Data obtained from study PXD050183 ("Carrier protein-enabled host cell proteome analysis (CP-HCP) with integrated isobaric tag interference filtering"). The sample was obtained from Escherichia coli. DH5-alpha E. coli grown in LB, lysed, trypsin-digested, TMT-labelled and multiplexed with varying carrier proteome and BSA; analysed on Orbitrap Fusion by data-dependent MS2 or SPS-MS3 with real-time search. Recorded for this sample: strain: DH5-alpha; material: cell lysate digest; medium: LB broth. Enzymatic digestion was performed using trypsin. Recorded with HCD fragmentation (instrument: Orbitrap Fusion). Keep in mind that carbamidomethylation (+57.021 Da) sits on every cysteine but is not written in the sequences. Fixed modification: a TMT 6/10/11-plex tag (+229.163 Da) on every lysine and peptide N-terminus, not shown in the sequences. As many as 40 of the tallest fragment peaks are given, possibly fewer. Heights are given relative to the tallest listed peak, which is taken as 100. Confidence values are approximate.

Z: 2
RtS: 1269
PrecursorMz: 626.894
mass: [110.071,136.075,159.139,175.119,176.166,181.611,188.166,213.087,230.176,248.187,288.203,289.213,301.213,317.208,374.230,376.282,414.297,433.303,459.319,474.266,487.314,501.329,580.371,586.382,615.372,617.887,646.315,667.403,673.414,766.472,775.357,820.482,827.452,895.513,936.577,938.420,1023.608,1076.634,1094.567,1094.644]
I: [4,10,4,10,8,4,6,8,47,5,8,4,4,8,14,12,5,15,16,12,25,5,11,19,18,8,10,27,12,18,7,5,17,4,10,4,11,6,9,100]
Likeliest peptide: SGIVSFGK
Confidence: 99%
Modified residues: only the fixed ones
Elemental formula: C52[13C]8H99N11[15N]2O15
Calculated mass: 1251.7593 Da
Intensity explained: 38%
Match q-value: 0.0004
Measured neutral mass: 1251.773 Da
Peptide ends: one end was not made by the enzyme
Fragment assignments: a1+ = 289.213, b1+ = 317.208, b2+ = 374.230, y1+ = 376.282, y2+ = 433.303, a3+ = 459.319, b3+ = 487.314, y3+ = 580.371, b4+ = 586.382, p-H2O++ = 617.887, y4+ = 667.403, b5+ = 673.414, y5+ = 766.472, b6+ = 820.482, y7+ = 936.577